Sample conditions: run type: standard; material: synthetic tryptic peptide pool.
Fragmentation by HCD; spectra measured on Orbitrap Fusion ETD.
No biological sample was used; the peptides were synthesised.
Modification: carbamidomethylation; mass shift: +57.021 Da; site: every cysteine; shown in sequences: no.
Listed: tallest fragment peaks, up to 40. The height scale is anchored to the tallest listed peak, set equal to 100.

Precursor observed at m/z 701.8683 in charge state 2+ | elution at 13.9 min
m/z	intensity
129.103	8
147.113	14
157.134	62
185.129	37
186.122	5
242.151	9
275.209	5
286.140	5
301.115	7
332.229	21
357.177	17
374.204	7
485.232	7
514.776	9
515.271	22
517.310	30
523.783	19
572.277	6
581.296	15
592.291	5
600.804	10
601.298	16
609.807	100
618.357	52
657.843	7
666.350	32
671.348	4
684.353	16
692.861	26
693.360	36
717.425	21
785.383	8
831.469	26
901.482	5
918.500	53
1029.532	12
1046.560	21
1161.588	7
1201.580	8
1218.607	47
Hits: {"ALGDQSNVTGQGKK": "99%"}
Elemental formula: C57H99N19O22 | Precursor error: +0.6 ppm | Matched intensity: 94% | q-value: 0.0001
Peaks accounted for: 147.113 -> y(1); 275.209 -> y(2); 332.229 -> y(3); 517.310 -> y(5); 618.357 -> y(6); 717.425 -> y(7); 831.469 -> y(8); 918.500 -> y(9); 1046.560 -> y(10); 523.783 -> y(10)(2+); 1161.588 -> y(11); 581.296 -> y(11)(2+); 1218.607 -> y(12); 609.807 -> y(12)(2+); 666.350 -> y(13)(2+); 185.129 -> b(2); 242.151 -> b(3); 357.177 -> b(4); 485.232 -> b(5); 785.383 -> b(8); 129.103 -> y(1)-H2O; 901.482 -> y(9)-NH3; 1029.532 -> y(10)-NH3; 514.776 -> y(10)-H2O(2+); 515.271 -> y(10)-NH3(2+); 1201.580 -> y(12)-NH3; 600.804 -> y(12)-H2O(2+); 601.298 -> y(12)-NH3(2+); 157.134 -> a(2); 692.861 -> precursor-H2O(2+); 693.360 -> precursor-NH3(2+); 186.122 -> GK internal; 286.140 -> LGD internal; 301.115 -> GDQ internal